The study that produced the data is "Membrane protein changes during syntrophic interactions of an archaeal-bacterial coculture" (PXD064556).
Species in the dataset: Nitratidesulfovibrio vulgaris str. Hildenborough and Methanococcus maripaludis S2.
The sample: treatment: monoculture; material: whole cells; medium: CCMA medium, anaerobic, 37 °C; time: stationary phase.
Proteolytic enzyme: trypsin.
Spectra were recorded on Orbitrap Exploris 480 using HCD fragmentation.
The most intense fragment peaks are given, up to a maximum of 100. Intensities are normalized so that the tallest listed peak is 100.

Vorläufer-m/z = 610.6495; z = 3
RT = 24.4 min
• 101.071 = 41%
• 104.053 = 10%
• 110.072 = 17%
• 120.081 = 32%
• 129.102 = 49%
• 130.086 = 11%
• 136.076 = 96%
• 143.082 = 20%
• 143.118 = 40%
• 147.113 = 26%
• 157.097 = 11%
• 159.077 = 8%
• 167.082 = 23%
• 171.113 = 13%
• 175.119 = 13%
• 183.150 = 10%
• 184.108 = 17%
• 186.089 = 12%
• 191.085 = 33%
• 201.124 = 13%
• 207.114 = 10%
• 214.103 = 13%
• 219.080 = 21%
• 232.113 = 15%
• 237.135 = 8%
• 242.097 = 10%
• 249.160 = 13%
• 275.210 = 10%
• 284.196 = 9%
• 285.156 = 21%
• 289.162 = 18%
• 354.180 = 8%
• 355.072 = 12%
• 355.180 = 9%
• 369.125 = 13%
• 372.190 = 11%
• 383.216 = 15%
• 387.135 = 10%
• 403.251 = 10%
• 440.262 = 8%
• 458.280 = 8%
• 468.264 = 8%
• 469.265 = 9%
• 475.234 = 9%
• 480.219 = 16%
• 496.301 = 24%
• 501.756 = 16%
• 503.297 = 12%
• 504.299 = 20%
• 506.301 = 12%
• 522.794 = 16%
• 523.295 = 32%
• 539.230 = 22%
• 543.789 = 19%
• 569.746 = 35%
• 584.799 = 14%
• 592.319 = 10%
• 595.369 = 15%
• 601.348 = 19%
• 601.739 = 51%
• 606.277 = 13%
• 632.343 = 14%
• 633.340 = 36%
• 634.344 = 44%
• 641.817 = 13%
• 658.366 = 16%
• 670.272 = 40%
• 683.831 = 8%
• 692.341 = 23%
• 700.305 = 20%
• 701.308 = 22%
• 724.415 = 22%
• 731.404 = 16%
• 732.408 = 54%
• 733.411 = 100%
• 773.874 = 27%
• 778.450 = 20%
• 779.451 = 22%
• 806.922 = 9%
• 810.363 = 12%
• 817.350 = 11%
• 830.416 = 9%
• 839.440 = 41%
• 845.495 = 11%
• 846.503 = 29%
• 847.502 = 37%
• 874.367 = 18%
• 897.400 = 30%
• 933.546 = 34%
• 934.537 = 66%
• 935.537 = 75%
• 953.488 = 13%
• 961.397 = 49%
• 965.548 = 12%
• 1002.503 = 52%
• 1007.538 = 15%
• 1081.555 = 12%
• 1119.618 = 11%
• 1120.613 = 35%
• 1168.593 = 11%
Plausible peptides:
1. GIIYTNSGASDDKITFK	99%
Mods: none
Molecular formula: C81H128N20O28
Explained intensity: 18%
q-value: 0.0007
Observed mass: 1828.927 Da
Order not shown by the fragments: G1-I2, G8-A9, S10-F16
Annotated peaks:
ion	m/z
imm Y	136.076
y1-H2O+	129.102
a2+	143.118
imm F	120.081
y14++	773.874
y1+	147.113
y13++	692.341
y11++	584.799
y12++	641.817
y8+	953.488
b2+	171.113
y10+	1081.555
y1-NH3+	130.086
y11+	1168.593
b3+	284.196
y15++	830.416
y13-NH3++	683.831
Apparently also in the isolation window: QMSGFMNM[Oxidation]MK, 2+, precursor 610.75. Ions: y4+ 539.230, y5+ 670.272, y7+ 874.367, y8+ 961.397